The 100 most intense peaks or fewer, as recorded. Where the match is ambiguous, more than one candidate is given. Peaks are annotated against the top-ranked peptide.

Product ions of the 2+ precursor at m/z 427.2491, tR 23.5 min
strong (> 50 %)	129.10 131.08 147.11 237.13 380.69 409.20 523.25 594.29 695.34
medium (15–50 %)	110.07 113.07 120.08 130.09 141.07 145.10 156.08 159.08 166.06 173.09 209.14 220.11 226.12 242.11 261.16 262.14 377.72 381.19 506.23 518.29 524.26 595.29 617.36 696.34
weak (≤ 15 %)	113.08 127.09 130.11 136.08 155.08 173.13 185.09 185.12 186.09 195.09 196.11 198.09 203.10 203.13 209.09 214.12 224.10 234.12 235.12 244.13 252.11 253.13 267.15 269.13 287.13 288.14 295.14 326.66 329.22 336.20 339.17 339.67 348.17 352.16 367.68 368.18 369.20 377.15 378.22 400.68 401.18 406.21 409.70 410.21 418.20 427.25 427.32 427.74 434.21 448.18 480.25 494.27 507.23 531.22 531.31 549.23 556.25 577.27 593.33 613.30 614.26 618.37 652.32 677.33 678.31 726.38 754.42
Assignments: 129.10 y1-H2O, 237.13 b2, 147.11 y1, 377.72 y7 2+, 110.07 H immonium, 617.36 y6, 130.09 y1-NH3, 381.19 int. HVSG, 518.29 y5, 209.14 a2, 261.16 y2, 378.22 y7 2+ isotope, 244.13 y2-NH3, 336.20 b3, 618.37 y6 isotope, 427.25 prec 2+, 480.25 b5, 369.20 y7-NH3 2+, 130.11 y1-H2O isotope, 754.42 y7
Proposed peptides:
- VHVSGLNK [0.99]
Error: +2.2 ppm
Bonds covered: 6 of 7
Source protein: Adipocyte plasma membrane-associated protein (apmap, Q803F5)
Protein positions: 283-290
Protein's organism: Danio rerio

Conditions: This sample is of Danio rerio origin. Tissue lysis in NP-40 buffer, reduction/alkylation, protein aggregation capture on magnetic beads, trypsin/LysC digestion, C18 desalting; nanoLC 50 cm C18, 195 min gradient, Orbitrap Exploris 480 DDA Top15 HCD. Experimental condition: material: gut; genotype: wild type. The peptides result from digestion with trypsin. Spectra from Orbitrap Exploris 480, fragmentation method HCD.